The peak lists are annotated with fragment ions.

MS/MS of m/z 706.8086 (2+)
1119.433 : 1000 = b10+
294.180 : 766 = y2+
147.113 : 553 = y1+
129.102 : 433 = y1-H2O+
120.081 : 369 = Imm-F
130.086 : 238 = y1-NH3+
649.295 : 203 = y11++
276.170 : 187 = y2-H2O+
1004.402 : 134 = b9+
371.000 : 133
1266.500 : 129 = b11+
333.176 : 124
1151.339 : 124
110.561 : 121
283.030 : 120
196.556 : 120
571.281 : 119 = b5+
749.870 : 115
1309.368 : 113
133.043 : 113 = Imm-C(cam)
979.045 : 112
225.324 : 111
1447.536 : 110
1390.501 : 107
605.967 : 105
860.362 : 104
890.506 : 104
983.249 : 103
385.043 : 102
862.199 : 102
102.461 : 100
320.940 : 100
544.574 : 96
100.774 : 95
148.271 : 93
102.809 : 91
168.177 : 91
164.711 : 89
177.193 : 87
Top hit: DALRDEC(+57.02)SGDFK
Reliability: confident
Mods: carbamidomethylation on C7 | Monoisotopic mass: 1411.6038 Da | Matched intensity: 60% | Bond coverage: 5 of 11 | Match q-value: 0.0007 | Protein match: Annexin (anxa13, A0A671X5Q3) | Protein positions: 325-336 | Taxon: Sparus aurata | Neutral mass: 1411.603 Da | Order taken from the database: A2-D5, E6-G9

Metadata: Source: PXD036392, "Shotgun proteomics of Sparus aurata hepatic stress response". Organism of origin: Sparus aurata. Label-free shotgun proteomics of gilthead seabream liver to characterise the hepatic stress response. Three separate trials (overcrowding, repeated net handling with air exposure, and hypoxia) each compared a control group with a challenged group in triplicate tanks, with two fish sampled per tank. Sample details: material: liver; trial: net handling; time: 45 days. The enzyme used for digestion was trypsin. Instrument used: Q Exactive.